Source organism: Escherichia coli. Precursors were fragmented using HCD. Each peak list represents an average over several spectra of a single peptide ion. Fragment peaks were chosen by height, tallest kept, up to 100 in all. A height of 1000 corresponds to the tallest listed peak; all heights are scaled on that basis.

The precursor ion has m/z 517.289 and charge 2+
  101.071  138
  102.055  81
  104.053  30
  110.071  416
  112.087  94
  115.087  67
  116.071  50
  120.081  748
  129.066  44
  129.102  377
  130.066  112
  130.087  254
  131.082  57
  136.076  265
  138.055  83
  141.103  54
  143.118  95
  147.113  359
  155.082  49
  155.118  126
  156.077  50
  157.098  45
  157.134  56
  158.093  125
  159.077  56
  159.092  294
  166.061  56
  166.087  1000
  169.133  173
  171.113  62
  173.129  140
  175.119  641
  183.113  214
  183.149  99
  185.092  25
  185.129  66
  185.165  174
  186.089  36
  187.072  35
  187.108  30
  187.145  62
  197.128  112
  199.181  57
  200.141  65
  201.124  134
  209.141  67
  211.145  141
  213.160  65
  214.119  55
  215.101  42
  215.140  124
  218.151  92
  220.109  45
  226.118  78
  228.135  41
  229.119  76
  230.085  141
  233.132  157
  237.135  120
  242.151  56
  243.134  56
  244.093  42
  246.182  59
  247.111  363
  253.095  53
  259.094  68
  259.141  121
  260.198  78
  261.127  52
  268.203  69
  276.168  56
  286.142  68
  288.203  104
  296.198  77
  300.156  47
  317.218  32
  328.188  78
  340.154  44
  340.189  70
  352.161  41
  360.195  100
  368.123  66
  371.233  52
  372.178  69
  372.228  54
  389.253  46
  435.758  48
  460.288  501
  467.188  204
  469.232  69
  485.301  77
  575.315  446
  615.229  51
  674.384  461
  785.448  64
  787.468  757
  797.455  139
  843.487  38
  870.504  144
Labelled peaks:
ion	m/z
y7	787.468
y1	175.119
y4	460.288
y6	674.384
y5	575.315
b2	247.111
b2-CH4SO	183.113
y8-CH4SO	870.504
y1-NH3	158.093
y2-NH3	259.141
b3	360.195
immonium R-NH3	112.087
internal LVD	328.188
b3-CH4SO	296.198
internal VDA	286.142
y2	276.168
y3-NH3	372.228
internal DAL	300.156
y3	389.253
immonium M	104.053
Possible sequences: {"VM(ox)LVDALTR": "99%"}
PTMs: oxidation on M2 | Calculated mass: 1032.5638 Da | Intensity explained: 33% | From protein: Penicillin-binding protein 1B (mrcB, P02919) | Order not shown by the fragments: V1-M2